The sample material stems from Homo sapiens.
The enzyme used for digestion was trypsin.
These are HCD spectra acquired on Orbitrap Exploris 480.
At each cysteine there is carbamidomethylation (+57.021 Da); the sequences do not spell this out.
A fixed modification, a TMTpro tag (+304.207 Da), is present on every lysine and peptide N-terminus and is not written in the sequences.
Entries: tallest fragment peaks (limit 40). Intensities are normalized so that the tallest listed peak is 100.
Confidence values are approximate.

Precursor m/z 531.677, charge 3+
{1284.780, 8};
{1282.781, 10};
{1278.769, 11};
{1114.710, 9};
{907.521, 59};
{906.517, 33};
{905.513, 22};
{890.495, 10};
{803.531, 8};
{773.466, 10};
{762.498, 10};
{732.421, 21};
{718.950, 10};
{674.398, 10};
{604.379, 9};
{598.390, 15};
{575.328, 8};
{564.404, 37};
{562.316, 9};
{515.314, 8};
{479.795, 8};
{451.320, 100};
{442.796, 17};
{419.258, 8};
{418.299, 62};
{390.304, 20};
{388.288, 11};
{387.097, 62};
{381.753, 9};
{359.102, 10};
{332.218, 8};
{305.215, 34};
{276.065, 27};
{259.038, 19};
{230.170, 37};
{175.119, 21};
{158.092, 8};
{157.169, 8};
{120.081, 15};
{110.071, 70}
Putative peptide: RMVVPAALK
Certainty: 99%
Runners-up: none
Modified residues: only the fixed ones; Formula: C60[13C]14H131N15[15N]4O16S; Monoisotopic mass: 1592.0093 Da; Explained intensity: 26%; Bond coverage: 4 of 8; Precursor neutral mass: 1592.009 Da
What each peak is: 451.32 -> y1, 564.40 -> y2, 803.53 -> y5, 479.80 -> b6^2, 515.31 -> b7^2, 575.33 -> b2-NH3, 674.40 -> b3-NH3, 773.47 -> b4-NH3, 305.22 -> tag ion